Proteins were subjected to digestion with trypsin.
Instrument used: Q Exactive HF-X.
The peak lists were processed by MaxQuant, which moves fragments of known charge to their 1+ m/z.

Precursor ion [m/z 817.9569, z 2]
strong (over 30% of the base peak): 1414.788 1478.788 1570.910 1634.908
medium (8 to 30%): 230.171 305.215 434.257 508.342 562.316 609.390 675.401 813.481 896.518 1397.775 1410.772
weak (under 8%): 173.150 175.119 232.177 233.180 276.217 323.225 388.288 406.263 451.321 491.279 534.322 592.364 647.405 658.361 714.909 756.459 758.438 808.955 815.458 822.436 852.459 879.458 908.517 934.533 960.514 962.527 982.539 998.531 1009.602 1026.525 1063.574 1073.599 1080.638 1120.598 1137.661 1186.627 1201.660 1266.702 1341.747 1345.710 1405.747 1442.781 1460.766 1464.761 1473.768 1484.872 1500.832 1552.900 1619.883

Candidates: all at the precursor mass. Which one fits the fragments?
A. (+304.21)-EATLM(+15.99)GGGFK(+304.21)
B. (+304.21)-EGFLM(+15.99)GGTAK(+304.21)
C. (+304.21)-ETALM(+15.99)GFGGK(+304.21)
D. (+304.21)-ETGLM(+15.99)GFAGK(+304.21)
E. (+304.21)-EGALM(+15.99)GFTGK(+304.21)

(+304.21)-EGALM(+15.99)GFTGK(+304.21), choice E.

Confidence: 99%
Marked peaks: 1634.908 = parent+; 562.316 = b3+; 675.401 = b4+; 434.257 = b1+; 813.481 = y5+; 508.342 = y2+; 896.518 = y6-CH4SO+; 609.390 = y3+; 305.215 = intact tag; 758.438 = b5-CH4SO+; 451.321 = y1+; 1137.661 = y9-CH4SO+; 1009.602 = y7-CH4SO+; 491.279 = b2+; 962.527 = b7-CH4SO+; 647.405 = a4+; 534.322 = a3+; 756.459 = y4+; 822.436 = b5+; 406.263 = a1+; 815.458 = b6-CH4SO+; 1063.574 = b8-CH4SO+; 1026.525 = b7+; 960.514 = y6+; 1201.660 = y9+; 1120.598 = b9-CH4SO+; 1080.638 = y8-CH4SO+; 592.364 = y3-NH3+; 1073.599 = y7+; 879.458 = b6+; 808.955 = parent-H2O++; 998.531 = a7+